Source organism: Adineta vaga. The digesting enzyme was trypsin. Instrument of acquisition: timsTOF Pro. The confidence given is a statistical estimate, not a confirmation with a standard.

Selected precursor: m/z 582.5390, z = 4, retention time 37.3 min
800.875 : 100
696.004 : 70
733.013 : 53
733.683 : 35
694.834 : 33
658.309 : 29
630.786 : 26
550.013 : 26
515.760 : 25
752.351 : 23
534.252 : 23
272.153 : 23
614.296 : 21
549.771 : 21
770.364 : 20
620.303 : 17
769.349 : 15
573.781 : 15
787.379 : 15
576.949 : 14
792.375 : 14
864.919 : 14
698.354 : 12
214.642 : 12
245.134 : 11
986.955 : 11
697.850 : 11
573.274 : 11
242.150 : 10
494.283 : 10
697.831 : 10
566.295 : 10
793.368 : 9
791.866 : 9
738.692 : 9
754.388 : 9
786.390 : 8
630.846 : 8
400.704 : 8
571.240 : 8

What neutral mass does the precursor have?
2326.127 Da. Working: subtract the proton mass 1.00728 from the m/z, then multiply by 4.

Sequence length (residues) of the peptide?
It has 20 residues.

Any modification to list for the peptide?
Nope.

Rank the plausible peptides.
LQLDEKPDKDDMLGADDRPR
P(correct): 0.99

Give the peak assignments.
y3++ 214.642, b2 242.150, internal ML 245.134, y4++ 272.153, y9++ 515.760, y14+++ 534.252, internal PDKDD 571.240, y10++ 573.274, y15+++ 576.949, y11++ 630.786, y17+++ 658.309, y12++ 694.834, y18+++ 696.004, y19+++ 738.692, y13++ 752.351, y7-NH3 769.349, y7 786.390, y14-H2O++ 791.866, y14-NH3++ 792.375, y14++ 800.875, y15++ 864.919, y17++ 986.955

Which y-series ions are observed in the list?
y3, y4, y7, y9, y10, y11, y12, y13, y14, y15, y17, y18 and y19.

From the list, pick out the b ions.
b2.